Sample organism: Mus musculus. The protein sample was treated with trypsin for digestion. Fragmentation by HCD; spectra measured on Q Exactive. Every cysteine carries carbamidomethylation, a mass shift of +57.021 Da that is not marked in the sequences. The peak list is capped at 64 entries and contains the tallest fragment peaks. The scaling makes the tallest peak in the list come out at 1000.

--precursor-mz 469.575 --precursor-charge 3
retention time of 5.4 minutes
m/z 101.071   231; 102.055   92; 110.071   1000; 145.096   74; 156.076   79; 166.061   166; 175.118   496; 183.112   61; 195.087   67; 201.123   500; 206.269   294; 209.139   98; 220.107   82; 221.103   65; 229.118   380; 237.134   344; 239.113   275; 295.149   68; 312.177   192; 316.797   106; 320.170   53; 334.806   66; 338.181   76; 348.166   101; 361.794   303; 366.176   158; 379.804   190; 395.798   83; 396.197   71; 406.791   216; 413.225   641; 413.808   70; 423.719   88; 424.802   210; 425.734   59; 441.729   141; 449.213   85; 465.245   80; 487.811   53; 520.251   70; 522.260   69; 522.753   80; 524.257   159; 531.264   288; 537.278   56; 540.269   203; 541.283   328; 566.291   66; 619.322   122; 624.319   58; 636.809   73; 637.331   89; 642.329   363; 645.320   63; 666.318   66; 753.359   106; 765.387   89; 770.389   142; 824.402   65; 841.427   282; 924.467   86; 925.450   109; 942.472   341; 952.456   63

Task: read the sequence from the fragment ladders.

Precursor: m/z 469.575; charge: 3+; neutral mass: 1405.703 Da.

y series from the C-terminal end, starting value H2O + H+ (19.018):
y1 175.118: +156.100 = R
y2 312.177: +137.059 = H
y3 413.225: +101.048 = T
y4 541.283: +128.058 = Q
y5 642.329: +101.046 = T
y6 770.389: +128.060 = Q
y7 841.427: +71.038 = A
y8 942.472: +101.045 = T
MH+ minus the last y ion: 464.24 = a stretch of undetermined residues

b ions: N-terminus first, starting mass one proton (1.007):
b2 229.118: +228.111 = a gap, perhaps D + L/I, or E + V, or M + P
b4 465.245: +236.127 = a gap, perhaps H + V
b5 566.291: +101.046 = T
b6 637.331: +71.040 = A
b7 765.387: +128.056 = Q

Sequence with mass gaps: <gap 228.111><gap 236.127>TAQTQTHR.

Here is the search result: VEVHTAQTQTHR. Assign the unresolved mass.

228.111 = VE (calculated 228.111)
236.127 = VH (calculated 236.127)
Its calculated mass is 1405.706 Da, and the precursor gives 1405.703.

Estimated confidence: high
Peak labels: 101.07: imm(Q); 102.06: imm(E); 110.07: imm(H); 175.12: y1+; 201.12: a2+; 209.14: internal-VH-CO; 221.10: internal-HT-H2O; 229.12: b2+; 237.13: internal-VH; 239.11: internal-HT; 295.15: y2-NH3+; 312.18: y2+; 320.17: internal-VHT-H2O; 338.18: internal-VHT; 348.17: internal-EVH-H2O; 366.18: internal-EVH; 396.20: y3-NH3+; 413.23: y3+; 465.25: b4+; 524.26: y4-NH3+; 531.26: y9-H2O++; 540.27: y9++; 541.28: y4+; 566.29: b5+; 619.32: b6-H2O+; 624.32: y5-H2O+; 637.33: b6+; 642.33: y5+; 645.32: y11-H2O++; 753.36: y6-NH3+; 765.39: b7+; 770.39: y6+; 824.40: y7-NH3+; 841.43: y7+; 924.47: y8-H2O+; 925.45: y8-NH3+; 942.47: y8+